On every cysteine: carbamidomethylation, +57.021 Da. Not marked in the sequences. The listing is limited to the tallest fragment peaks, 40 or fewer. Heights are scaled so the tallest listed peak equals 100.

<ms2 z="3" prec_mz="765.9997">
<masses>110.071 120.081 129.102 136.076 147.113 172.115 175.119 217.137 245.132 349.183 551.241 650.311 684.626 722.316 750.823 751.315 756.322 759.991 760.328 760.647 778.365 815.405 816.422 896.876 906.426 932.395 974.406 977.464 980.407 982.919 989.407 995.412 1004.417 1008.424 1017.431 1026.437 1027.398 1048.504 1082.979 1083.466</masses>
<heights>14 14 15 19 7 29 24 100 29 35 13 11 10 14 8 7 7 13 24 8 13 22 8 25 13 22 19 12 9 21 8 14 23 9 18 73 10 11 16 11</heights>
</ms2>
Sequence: MLSTAYEQSAQAAQQVSDSSR, carrying a calcium ion in place of two protons (+37.947 Da) at an undetermined site
Certainty: probable
Alternatives: none close
Species: Homo sapiens
Ions assigned:
immonium Y: 136.076
y(1): 175.119
a(2): 217.137
b(2): 245.132
y(3): 349.183
y(5): 551.241
y(6): 650.311
y(19)^3: 684.626
y(20)^3: 722.316
precursor-H2O^3: 759.991
precursor-NH3^3: 760.328
y(7): 778.365
y(16)^2: 896.876
y(8): 906.426
y(17)^2: 932.395
y(18)-NH3^2: 974.406
y(9): 977.464
y(18)^2: 982.919
y(19)-H2O^2: 1017.431
y(19)^2: 1026.437
y(10): 1048.504
y(20)^2: 1082.979

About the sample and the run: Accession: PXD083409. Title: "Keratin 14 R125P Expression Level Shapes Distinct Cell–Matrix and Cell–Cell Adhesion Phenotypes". Origin (species): Homo sapiens. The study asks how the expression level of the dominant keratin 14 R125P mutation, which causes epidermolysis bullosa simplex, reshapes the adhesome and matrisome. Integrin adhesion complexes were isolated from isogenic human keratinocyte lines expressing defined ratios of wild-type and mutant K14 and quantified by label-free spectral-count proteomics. Experimental condition: material: integrin adhesion complexes from keratinocytes; time: 72 h culture; extract: DTBP-crosslinked integrin adhesion complex isolation, in-gel trypsin digestion. Peptides were generated by digestion with trypsin. The peptides were measured on Q Exactive HF.